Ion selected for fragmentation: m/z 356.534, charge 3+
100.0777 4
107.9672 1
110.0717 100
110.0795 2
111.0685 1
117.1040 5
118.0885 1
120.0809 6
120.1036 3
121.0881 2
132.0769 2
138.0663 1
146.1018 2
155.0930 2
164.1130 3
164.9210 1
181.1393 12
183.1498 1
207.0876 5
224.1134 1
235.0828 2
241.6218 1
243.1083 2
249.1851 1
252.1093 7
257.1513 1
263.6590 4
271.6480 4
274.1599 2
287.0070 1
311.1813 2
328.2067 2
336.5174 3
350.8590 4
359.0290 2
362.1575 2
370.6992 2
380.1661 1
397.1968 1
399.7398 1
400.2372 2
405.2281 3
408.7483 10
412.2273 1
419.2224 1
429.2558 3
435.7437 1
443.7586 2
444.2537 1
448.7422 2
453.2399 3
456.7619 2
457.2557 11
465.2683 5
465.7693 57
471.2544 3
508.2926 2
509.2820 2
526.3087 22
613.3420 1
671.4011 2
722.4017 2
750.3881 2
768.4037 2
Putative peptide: HNQR(+6.02)PTFR(+6.02) (confidence 0.99)
PTMs: a heavy SILAC label on R4 and a heavy SILAC label on R8; Elemental formula: C33[13C]12H70N18O12; Explained intensity: 79%; Protein: Filamin-A (FLNA, P21333); Residues: 93-100; Taxon: Homo sapiens; Observed mass: 1066.580 Da
Ion assignments:
  181.14 y1
  328.21 y2
  429.26 y3
  526.31 y4
  263.66 y4^2
  408.75 y6^2
  465.77 y7^2
  252.11 b2
  380.17 b3
  271.65 b4^2
  370.70 b6^2
  164.11 y1-NH3
  311.18 y2-NH3
  412.23 y3-NH3
  508.29 y4-H2O
  509.28 y4-NH3
  671.40 y5-NH3
  399.74 y6-H2O^2
  400.24 y6-NH3^2
  456.76 y7-H2O^2
  457.26 y7-NH3^2
  235.08 b2-NH3
  362.16 b3-H2O
  224.11 a2
  350.86 p-NH3^3
  243.11 internal NQ
  405.23 internal NQR(+6.02)
  110.07 immonium H
  120.08 immonium F

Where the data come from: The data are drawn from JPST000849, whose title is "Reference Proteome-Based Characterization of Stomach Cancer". The analysed material came from Homo sapiens. Recorded for this sample: strain: SNU-1; material: cells; health: stomach cancer; fraction: fraction 7. Enzymatic digestion was performed using trypsin. These are HCD spectra acquired on Q Exactive.